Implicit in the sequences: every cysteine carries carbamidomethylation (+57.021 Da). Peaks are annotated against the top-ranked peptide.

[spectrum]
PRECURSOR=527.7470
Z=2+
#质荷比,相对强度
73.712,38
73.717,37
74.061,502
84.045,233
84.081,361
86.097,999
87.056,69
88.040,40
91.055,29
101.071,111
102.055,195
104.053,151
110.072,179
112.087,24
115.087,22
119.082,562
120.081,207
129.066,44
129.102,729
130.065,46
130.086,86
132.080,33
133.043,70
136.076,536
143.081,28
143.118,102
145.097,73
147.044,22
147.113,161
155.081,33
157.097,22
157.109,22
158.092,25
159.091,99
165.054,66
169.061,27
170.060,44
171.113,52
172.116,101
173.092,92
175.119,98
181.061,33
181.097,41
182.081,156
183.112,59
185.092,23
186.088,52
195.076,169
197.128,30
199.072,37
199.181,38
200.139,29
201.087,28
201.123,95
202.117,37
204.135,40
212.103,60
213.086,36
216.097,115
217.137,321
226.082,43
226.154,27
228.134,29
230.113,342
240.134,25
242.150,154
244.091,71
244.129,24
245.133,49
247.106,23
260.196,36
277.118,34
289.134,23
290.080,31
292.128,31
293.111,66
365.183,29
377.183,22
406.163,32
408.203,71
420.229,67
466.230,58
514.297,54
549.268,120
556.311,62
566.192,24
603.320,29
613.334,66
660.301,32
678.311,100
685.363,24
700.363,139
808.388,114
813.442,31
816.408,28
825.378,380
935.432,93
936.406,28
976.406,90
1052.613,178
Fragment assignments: 74.061 = a1, 84.045 = E-H2O immonium, 84.081 = K-NH3 immonium, 86.097 = L/I immonium, 101.071 = Q immonium, 102.055 = E immonium, 120.081 = F immonium, 129.102 = y1-H2O, 130.086 = y1-NH3, 133.043 = C(cam) immonium, 147.113 = y1, 202.117 = a2, 212.103 = b2-H2O, 213.086 = b2-NH3, 230.113 = b2, 260.196 = y2, 377.183 = b3, 406.163 = FEE internal, 420.229 = y3, 549.268 = y4, 566.192 = FEEC internal, 660.301 = y5-H2O, 678.311 = y5, 825.378 = y6, 935.432 = y7-H2O, 936.406 = y7-NH3
Leading candidate: TQFEECLK
ID confidence: confident, 99%
Other contenders: nothing close
Modifications: only the fixed ones; Molecular formula: C45H71N11O16S; Share of listed intensity explained: 48%; Cleavages seen: 6 of 7; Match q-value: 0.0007; Protein: Uncharacterized protein (NEMVEDRAFT_v1g240988, A7RVK1); Residues: 210-217; Observed mass: 1053.479 Da; Stretches of unproven order: T1-Q2

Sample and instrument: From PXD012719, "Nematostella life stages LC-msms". Taxonomy: Nematostella vectensis. Proteins were subjected to digestion with trypsin. The spectra were recorded on Q Exactive. Peaks come from MaxQuant's processed lists, in which most multiply charged fragments are given as 1+.